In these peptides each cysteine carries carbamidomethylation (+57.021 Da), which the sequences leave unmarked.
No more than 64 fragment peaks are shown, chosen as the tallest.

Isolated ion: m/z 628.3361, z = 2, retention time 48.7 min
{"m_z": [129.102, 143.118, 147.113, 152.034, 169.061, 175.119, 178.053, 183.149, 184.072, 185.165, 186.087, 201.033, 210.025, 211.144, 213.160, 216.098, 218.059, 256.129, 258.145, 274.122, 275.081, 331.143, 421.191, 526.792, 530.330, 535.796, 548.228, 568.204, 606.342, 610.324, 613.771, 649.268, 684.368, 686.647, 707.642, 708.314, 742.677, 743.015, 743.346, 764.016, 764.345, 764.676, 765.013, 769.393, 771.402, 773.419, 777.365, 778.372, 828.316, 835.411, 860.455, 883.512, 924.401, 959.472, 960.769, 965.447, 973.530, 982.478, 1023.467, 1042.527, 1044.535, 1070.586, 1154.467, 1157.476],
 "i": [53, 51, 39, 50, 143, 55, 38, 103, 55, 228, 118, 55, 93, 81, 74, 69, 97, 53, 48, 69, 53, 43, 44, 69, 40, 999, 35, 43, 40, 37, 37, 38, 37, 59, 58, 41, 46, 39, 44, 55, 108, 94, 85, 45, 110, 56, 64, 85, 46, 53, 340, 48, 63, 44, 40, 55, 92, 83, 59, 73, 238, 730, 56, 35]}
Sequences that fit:
- GQPLSNEELIR [0.99]
Elemental formula: C53H90N16O19 | Error: +0.7 ppm | Organism: Dehalococcoides mccartyi
What each peak is: 175.119 -> y1 | 530.330 -> y4 | 773.419 -> y6 | 860.455 -> y7 | 973.530 -> y8 | 1070.586 -> y9 | 535.796 -> y9^2+ | 186.087 -> b2 | 526.792 -> y9-H2O^2+ | 169.061 -> b2-NH3 | 183.149 -> int PL-CO | 211.144 -> int PL

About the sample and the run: The sample was prepared from Dehalococcoides mccartyi CBDB1. The study examines how the proteome and the lysine acetylome of the organohalide-respiring bacterium Dehalococcoides mccartyi strain CBDB1 change across growth phases when it grows on 1,2,3-trichlorobenzene. Triplicate cultures were harvested in exponential and stationary phase. A second experiment also covered the inoculum and a control culture without electron acceptor, alongside transcript quantification of reductive dehalogenase genes. Conditions of this sample: strain: CBDB1; material: cells; medium: carbonate-buffered synthetic medium with acetate, hydrogen and 1,2,3-trichlorobenzene. Protein digestion was performed with trypsin.